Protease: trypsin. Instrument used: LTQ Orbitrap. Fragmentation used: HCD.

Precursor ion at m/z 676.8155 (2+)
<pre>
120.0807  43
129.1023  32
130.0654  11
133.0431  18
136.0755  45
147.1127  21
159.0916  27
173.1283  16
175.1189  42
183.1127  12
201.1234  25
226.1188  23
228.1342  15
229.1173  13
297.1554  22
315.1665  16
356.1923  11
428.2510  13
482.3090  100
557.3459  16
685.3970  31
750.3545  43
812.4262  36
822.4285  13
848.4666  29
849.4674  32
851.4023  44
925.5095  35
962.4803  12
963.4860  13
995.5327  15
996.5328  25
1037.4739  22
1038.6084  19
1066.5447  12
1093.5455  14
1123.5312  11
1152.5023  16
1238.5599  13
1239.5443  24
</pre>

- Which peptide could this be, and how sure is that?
  ISDWTGQFQDR
Confidence: secure, 99%

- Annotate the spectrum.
  851.4023 y7
120.0807 imm(F)
750.3545 y6
175.1189 y1
159.0916 imm(W)
201.1234 b2
1239.5443 y10
1037.4739 y8
173.1283 a2
1152.5023 y9
183.1127 b2-H2O